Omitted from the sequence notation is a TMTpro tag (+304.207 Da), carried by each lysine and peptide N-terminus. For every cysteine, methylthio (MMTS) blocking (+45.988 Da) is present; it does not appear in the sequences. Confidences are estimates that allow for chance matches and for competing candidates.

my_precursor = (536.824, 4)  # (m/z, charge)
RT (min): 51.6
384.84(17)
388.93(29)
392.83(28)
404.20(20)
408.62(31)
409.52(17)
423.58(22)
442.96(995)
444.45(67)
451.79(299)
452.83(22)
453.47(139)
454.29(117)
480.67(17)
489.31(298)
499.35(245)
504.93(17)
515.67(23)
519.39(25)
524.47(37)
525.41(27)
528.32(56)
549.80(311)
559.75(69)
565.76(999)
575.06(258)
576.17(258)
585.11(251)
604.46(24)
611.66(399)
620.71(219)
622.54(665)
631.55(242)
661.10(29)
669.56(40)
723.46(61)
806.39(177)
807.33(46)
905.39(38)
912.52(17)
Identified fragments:
m/z 453.47: b6(2+)
m/z 489.31: b2
m/z 499.35: y3(2+)
m/z 524.47: b8(2+)
m/z 549.80: y4(2+)
m/z 565.76: b9-H2O(2+)
m/z 575.06: b9(2+)
m/z 585.11: y5(2+) or y11(3+)
m/z 604.46: b3
m/z 611.66: y6-H2O(2+)
m/z 620.71: y6(2+)
m/z 622.54: b10-H2O(2+)
m/z 631.55: b10(2+)
m/z 806.39: b5
m/z 807.33: b5 13C
m/z 905.39: b6
Sequences that fit:
  SPDSDVAATLKK [0.99]
Formula: C76[13C]21H165N17[15N]6O29 | Matched intensity: 65% | Bonds covered: 7 of 11 | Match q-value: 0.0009 | Protein: Eukaryotic translation initiation factor 5B (EIF5B, O60841) | Location: 767-778 | Protein's organism: Homo sapiens | Neutral mass: 2143.267 Da | Order not shown by the fragments: S1-P2, S4-D5

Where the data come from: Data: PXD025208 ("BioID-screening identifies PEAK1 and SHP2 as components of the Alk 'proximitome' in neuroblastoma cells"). The origin of the sample is Homo sapiens. Recorded for this sample: strain: neuroblastoma cell line expressing inducible ALK-BirA*; material: cells; extract: streptavidin pull-down of biotinylated proteins. Proteolysis was carried out with trypsin. Note that the data were acquired on Orbitrap Fusion Lumos with CID fragmentation. The fragment scans are low resolution (about ±0.5 m/z).